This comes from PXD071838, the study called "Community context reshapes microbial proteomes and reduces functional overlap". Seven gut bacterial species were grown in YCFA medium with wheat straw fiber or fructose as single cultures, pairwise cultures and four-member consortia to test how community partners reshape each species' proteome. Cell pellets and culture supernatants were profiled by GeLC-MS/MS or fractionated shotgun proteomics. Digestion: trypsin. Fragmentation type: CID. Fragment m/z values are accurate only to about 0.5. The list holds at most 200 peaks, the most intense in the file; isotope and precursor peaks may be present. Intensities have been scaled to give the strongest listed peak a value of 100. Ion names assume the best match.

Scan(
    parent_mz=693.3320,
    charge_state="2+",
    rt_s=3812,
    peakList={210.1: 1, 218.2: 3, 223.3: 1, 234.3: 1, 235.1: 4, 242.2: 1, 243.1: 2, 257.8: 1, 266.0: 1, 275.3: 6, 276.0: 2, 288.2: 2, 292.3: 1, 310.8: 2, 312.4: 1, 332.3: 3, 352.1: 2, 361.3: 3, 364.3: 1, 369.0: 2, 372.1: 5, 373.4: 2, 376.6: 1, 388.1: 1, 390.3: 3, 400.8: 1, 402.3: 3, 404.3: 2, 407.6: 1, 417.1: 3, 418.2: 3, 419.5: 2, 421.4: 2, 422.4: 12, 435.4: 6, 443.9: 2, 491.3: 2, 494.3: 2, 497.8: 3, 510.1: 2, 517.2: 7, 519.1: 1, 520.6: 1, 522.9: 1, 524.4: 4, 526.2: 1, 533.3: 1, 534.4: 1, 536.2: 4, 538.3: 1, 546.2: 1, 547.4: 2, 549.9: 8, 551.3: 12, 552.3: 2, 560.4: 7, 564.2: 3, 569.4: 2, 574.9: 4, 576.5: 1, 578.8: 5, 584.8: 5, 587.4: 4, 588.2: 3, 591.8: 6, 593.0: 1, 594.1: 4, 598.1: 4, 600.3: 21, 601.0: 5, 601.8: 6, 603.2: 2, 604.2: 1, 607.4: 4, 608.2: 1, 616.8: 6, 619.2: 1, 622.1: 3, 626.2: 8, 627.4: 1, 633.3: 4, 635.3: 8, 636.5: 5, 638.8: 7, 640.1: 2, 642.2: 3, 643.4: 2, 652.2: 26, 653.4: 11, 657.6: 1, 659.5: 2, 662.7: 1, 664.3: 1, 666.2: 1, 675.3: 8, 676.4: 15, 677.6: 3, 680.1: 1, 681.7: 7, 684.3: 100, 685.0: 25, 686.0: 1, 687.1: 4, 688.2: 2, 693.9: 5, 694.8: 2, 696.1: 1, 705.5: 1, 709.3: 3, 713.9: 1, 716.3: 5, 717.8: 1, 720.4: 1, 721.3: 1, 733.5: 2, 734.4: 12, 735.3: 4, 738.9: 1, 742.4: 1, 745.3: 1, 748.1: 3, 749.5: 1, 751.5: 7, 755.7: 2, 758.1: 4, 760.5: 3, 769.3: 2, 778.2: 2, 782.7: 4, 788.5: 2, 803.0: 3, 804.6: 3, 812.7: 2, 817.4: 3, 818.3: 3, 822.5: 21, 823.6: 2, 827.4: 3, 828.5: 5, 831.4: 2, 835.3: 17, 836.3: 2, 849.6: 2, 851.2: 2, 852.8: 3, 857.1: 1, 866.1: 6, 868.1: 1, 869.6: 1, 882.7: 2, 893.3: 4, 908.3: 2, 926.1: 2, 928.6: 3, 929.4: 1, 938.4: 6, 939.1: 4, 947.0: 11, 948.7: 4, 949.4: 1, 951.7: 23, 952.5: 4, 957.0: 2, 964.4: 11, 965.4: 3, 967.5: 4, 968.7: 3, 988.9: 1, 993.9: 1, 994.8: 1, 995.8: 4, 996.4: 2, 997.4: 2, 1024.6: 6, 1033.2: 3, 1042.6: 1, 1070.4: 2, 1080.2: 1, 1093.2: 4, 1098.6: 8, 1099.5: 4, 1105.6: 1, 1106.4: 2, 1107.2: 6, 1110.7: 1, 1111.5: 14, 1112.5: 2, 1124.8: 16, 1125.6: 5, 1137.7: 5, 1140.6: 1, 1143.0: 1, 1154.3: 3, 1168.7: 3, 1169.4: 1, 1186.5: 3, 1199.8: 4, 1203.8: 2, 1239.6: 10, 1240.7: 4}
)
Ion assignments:
218.2 → y2 +AK
275.3 → y3 +G
422.4 → y4 +F
551.3 → y5 +E
652.2 → y6 +T
822.5 → y8 +AV
951.7 → y9 +E
1098.6 → y10 +F
549.9 → y10++
600.3 → y11++ +T
288.2 → b3 +DAT
435.4 → b4 +F
564.2 → b5 +E
734.4 → b7 +AV
835.3 → b8 +T
964.4 → b9 +E
1111.5 → b10 +F
1239.6 → b12 +GA
716.3 → b7-H2O
817.4 → b8-H2O
536.2 → a5
684.3 → p-H2O++
552.3 → y5 isotope
735.3 → b7 isotope
823.6 → y8 isotope
836.3 → b8 isotope
965.4 → b9 isotope
1099.5 → y10 isotope
1112.5 → b10 isotope
1240.7 → b12 isotope
Top candidate: DATFEAVTEFGAK (99%)
Molecular formula: C62H92N14O22 | Calculated mass: 1384.6511 Da | Bond coverage: 10 of 12 | Protein's organism: Butyrivibrio fibrisolvens | Stretches of unproven order: D1-A2, A6-V7